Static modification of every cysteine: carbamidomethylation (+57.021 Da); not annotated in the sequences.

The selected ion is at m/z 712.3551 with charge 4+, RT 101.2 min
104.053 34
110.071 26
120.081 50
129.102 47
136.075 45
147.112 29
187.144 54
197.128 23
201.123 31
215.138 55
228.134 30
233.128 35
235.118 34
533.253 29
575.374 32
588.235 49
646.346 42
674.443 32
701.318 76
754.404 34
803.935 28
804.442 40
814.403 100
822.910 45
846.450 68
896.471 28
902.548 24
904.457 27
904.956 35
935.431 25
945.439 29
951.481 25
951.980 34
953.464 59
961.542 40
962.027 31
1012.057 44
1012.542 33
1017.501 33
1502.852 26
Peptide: DRDNSLLMAENDRQQTISLLEQEK
Estimated probability: 0.90
Calculated mass: 2845.3876 Da | Precursor mass error: +1.3 ppm | Share of listed intensity explained: 38% | Order taken from the database: D1-S5, A9-I17, S18-L19, E21-E23
Fragment assignments: y1 147.11; y4 533.25; y5 646.35; y7 846.45; y16++ 951.48; b5 588.24; b6 701.32; b7 814.40; b8 945.44; y1-H2O 129.10; b16-H2O++ 935.43; M immonium 104.05; y16++ isotope 951.98

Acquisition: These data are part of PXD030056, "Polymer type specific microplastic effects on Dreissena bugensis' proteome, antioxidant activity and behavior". The material is from Dreissena rostriformis bugensis. Sample conditions: material: digestive gland. Protease for the digest: trypsin. Mass spectrometer: Q Exactive HF-X.